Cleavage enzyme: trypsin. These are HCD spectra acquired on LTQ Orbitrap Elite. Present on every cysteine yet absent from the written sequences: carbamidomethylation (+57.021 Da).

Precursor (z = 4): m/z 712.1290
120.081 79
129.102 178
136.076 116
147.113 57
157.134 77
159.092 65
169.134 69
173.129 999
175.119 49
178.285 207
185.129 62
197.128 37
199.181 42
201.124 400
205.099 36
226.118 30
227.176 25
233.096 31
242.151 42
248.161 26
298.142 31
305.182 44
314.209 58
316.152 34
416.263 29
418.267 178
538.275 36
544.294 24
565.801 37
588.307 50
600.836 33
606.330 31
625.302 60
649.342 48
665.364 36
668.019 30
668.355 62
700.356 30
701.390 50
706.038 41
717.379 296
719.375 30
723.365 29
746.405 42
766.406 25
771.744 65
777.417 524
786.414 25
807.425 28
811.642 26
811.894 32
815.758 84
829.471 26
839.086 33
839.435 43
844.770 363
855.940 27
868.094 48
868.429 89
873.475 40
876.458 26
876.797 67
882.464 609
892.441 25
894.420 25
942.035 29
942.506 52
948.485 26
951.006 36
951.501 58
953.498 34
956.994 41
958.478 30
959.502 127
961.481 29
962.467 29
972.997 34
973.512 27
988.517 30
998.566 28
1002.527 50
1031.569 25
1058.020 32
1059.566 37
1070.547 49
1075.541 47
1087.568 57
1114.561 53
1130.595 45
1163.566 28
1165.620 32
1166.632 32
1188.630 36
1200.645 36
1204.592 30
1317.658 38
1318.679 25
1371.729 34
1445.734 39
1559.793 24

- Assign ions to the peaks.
  y1 (147.113), y2 (248.161), y3 (305.182), y4 (418.267), y7 (717.379), y10 (1087.568), y10 2+ (544.294), y11 (1200.645), y11 2+ (600.836), y20 2+ (1165.620), y20 3+ (777.417), y21 3+ (815.758), y22 3+ (844.770), y23 3+ (882.464), b2 (201.124), b3 (314.209), b20 3+ (771.744), y1-H2O (129.102), y7-NH3 (700.356), y10-NH3 (1070.547), b12-NH3 (1371.729), a2 (173.129), int LL-CO (199.181), int LL (227.176), int QL (242.151), int LSD-H2O (298.142), int LSD (316.152), Y immonium (136.076)

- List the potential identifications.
  SLLSDPTYRELIEQLQNKPSDLGTK - secure, 99%

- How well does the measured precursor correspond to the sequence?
  The mass error is 0.0 ppm, as the calculated m/z is 712.1290.

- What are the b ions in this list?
  b2, b3 and b20.

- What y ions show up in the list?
  y1, y2, y3, y4, y7, y10, y11, y20, y21, y22 and y23.